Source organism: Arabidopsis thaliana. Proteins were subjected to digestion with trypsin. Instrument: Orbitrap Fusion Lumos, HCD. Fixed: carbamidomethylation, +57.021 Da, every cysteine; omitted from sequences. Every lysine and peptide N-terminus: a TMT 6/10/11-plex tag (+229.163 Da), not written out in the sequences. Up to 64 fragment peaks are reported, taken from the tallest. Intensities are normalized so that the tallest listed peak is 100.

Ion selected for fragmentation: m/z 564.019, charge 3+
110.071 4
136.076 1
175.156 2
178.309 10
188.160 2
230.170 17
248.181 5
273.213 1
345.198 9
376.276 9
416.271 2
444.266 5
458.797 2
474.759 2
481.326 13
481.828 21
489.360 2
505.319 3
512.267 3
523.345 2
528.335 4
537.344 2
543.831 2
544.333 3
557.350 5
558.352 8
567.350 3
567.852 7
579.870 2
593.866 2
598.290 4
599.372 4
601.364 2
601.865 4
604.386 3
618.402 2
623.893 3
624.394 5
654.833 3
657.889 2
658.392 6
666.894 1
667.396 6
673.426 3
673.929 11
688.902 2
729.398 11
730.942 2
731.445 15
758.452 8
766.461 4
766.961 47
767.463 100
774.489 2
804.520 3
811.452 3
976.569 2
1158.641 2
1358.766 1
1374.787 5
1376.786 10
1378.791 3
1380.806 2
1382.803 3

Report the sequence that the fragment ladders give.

The neutral mass is 1689.035 Da for the 3+ precursor at m/z 564.019.

Reading the y ions from the C-terminus, with water plus a proton (19.018) as the start:
y1 376.276: +357.258 = K(+229.16)
y2 505.319: +129.043 = E
y3 604.386: +99.067 = V
From the last y ion to the whole peptide (MH+): 1085.66 = an unresolved gap

The b ladder begins at 1.007 (a proton) and is read from the N-terminus:
b1 345.198: +344.191 = D with the terminal +229.16
b2 444.266: +99.068 = V
b3 557.350: +113.084 = L/I
b5 729.398: +172.048 = a gap that may be D + G (this step gives no order)

The complement of y 604.386 lies 357.27 from b 729.398: K(+229.16)

These steps get as far as DVL<172.048>KVEK, leaving the gaps open. I and L are not distinguished.

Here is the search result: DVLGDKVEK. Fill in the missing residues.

GD accounts for the 172.048 gap (calc. 172.048).
Its calculated mass is 1689.028 Da, and the precursor gives 1689.035.

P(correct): 99%
Peak identities: 230.170 (cleaved tag), 345.198 (b1), 376.276 (y1), 416.271 (a2), 444.266 (b2), 481.326 (y4^2), 505.319 (y2), 543.831 (b6^2), 544.333 (b6^2 13C), 557.350 (b3), 567.350 (y6^2), 604.386 (y3), 623.893 (y7^2), 657.889 (b8^2), 673.426 (y8^2), 729.398 (b5)